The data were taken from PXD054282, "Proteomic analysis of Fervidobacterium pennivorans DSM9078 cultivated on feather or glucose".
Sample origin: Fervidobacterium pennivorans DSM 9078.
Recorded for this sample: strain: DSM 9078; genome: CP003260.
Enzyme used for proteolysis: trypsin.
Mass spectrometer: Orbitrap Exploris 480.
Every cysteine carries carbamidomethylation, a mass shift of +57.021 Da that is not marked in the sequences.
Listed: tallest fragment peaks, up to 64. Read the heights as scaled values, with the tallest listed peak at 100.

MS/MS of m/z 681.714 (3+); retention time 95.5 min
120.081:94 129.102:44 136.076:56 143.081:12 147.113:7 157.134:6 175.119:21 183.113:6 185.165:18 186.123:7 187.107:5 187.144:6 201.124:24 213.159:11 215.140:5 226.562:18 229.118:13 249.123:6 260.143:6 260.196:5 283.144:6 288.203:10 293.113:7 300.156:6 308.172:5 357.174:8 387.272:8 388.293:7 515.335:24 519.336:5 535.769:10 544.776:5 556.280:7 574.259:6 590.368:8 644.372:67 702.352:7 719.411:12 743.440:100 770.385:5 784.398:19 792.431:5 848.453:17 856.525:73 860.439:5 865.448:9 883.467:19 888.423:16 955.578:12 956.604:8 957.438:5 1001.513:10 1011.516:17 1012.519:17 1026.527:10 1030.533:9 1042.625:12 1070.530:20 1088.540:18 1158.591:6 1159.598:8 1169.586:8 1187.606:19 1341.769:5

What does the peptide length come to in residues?
Peptide length = 19 residues.

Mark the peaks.
y1 +R	175.12
y2 +I	288.20
y3 +V	387.27
y4 +Q	515.34
y5 +E	644.37
y6 +V	743.44
y7 +I	856.53
y9 +SV	1042.63
y12 +GEL	1341.77
b2 +AA	143.08
b6	574.26
b7 +K	702.35
b9 +GE	888.42
b10 +L	1001.51
b11 +S	1088.54
b11^2	544.78
b12 +V	1187.61
b11-H2O	1070.53
b11-H2O^2	535.77
b12-H2O	1169.59
int(LS-H2O)	183.11
int(VI-CO)	185.17
int(KG)	186.12
int(SV)	187.11
int(TL-CO)	187.14
int(LS)	201.12
int(VI)	213.16
int(TL)	215.14
int(VE)	229.12
int(GEL)	300.16
int(VEQ)	357.17

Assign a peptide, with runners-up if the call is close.
- AAGCTLKGELSVIVEQVIR [99%]

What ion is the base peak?
It is y6 at m/z 743.440: the last 6 residues (VEQVIR), charge 1+.

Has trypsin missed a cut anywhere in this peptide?
Missed sites: 1, after K7.

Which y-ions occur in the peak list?
y1, y2, y3, y4, y5, y6, y7, y9 and y12.